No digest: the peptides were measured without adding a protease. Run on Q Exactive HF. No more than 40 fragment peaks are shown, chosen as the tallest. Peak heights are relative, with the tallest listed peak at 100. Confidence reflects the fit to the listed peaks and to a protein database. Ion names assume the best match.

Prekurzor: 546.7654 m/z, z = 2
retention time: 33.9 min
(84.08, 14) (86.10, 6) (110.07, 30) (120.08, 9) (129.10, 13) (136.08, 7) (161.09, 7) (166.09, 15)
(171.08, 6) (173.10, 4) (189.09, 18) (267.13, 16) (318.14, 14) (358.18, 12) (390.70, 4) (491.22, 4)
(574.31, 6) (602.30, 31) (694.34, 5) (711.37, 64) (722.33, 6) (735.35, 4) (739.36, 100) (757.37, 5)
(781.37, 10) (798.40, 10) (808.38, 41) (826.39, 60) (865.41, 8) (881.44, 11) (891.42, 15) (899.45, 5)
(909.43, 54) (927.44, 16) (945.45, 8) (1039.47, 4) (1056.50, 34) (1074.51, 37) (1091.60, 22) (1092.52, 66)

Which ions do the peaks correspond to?
  166.09 y1
  267.13 y2
  491.22 y4
  735.35 y6
  358.18 b3
  602.30 b5
  739.36 b6
  826.39 b7
  927.44 b8
  722.33 b6-NH3
  808.38 b7-H2O
  909.43 b8-H2O
  574.31 a5
  711.37 a6
  798.40 a7
  899.45 a8
  1092.52 precursor
  161.09 internal ST-CO
  171.08 internal ST-H2O
  189.09 internal ST
  110.07 immonium H
  120.08 immonium F

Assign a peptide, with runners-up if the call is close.
1) NSRPFHSTF, 99%

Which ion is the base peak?
That's b6 at m/z 739.36, in other words the first 6 residues (NSRPFH), charge 1+.